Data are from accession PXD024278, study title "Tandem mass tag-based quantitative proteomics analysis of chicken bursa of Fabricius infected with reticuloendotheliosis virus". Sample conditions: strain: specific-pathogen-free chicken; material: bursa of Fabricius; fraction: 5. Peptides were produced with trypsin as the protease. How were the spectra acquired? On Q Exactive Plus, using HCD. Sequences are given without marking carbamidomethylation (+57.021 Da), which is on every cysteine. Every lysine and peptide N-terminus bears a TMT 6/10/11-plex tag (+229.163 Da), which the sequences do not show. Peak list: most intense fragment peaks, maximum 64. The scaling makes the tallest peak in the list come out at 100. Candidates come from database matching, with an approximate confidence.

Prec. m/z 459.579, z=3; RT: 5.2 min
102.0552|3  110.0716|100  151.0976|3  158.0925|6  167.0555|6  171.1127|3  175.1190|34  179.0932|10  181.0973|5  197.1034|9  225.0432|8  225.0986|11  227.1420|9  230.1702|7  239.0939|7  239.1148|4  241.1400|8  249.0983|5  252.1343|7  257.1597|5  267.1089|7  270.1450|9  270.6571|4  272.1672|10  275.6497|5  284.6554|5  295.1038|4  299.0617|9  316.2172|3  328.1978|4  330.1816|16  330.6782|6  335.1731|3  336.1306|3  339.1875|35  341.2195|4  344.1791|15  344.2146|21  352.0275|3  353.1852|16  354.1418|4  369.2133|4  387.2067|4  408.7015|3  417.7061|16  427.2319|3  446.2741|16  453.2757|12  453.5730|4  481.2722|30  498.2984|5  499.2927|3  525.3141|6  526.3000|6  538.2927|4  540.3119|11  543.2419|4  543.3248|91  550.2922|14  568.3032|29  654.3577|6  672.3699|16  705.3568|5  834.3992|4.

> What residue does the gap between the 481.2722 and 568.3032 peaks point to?
It works out to 87.0310, which fits serine (S) (residue mass 87.0320).

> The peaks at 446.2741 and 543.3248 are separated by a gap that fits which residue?
The gap comes to 97.0507. The residue that fits is proline (P), residue mass 97.0528.

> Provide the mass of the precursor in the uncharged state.
M = (m/z − 1.00728) × 3 = 1375.715 Da.

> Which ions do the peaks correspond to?
imm E = 102.0552; imm H = 110.0716; y1-NH3 = 158.0925; int. AV = 171.1127; y1 = 175.1190; int. HS-CO = 197.1034; int. HS = 225.0986; intact tag = 230.1702; int. HE-CO = 239.1148; b2(2+) = 241.1400; int. HE-H2O = 249.0983; int. PTA-H2O = 252.1343; y2-NH3 = 257.1597; int. HE = 267.1089; int. PTA = 270.1450; y5(2+) = 272.1672; b3-H2O(2+) = 275.6497; b3(2+) = 284.6554; a1 = 316.2172; y3-NH3 = 328.1978; int. SHE-H2O = 336.1306; b4-H2O(2+) = 344.1791; b1 = 344.2146; b4(2+) = 353.1852; int. SHE = 354.1418; int. PTAV = 369.2133; b5-H2O(2+) = 408.7015; b5(2+) = 417.7061; y4 = 446.2741; a2 = 453.2757; prec-H2O(3+) = 453.5730; b2 = 481.2722; y5-H2O = 525.3141; y5-NH3 = 526.3000; a3 = 540.3119; y5 = 543.3248; b3-H2O = 550.2922; b3 = 568.3032; y6-H2O = 654.3577; y6 = 672.3699; b4 = 705.3568; b5 = 834.3992

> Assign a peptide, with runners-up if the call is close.
NHSHEPTAVR 0.99